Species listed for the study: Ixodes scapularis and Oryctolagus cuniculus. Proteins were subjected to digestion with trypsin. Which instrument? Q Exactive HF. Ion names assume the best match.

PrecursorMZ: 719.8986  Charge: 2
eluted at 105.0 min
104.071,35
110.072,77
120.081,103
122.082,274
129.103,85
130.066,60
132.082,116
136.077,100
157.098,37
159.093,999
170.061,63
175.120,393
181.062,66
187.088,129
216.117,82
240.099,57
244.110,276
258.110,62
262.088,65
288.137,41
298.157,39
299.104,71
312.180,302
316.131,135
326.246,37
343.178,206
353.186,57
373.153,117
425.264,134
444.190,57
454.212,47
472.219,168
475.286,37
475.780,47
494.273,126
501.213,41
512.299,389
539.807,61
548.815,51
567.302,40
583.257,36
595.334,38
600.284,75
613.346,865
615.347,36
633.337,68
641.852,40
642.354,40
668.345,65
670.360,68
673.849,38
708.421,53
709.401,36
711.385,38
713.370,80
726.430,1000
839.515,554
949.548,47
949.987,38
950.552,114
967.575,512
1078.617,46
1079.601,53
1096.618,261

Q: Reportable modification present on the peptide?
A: Modifications to report: none.

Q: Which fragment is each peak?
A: 110.072 = Imm-H | 129.103 = a2 | 157.098 = b2 | 159.093 = Imm-W | 175.120 = y1 | 240.099 = int. EQ-H2O | 244.110 = int. GW | 258.110 = int. EQ | 288.137 = int. WE-CO | 312.180 = y2 | 316.131 = int. WE | 343.178 = b3 | 373.153 = int. GWE | 425.264 = y3 | 444.190 = int. WEQ | 454.212 = b4-H2O | 472.219 = b4 | 475.286 = y8-H2O^2 | 475.780 = y8-NH3^2 | 501.213 = int. GWEQ | 512.299 = y4 | 539.807 = y9-H2O^2 | 548.815 = y9^2 | 583.257 = b5-NH3 | 595.334 = y5-H2O | 600.284 = b5 | 613.346 = y5 | 633.337 = y10-NH3^2 | 641.852 = y10^2 | 642.354 = y10^2 13C | 670.360 = y11^2 | 708.421 = y6-H2O | 709.401 = y6-NH3 | 711.385 = prec-NH3^2 | 713.370 = b6 | 726.430 = y6 | 839.515 = y7 | 950.552 = y8-NH3 | 967.575 = y8 | 1078.617 = y9-H2O | 1079.601 = y9-NH3 | 1096.618 = y9

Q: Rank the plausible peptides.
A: VGWEQLLTSIHR (0.99)

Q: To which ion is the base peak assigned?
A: At m/z 726.430: y6, corresponding to the last 6 residues (LTSIHR), charge 1+.

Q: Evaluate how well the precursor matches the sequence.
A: A theoretical m/z of 719.8937 puts the error at +6.8 ppm.

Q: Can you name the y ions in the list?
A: y1, y2, y3, y4, y5, y6, y7, y8, y9, y10 and y11.

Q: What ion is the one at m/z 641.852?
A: Identity of m/z 641.852: y10^2 - the last 10 residues (WEQLLTSIHR), charge 2+.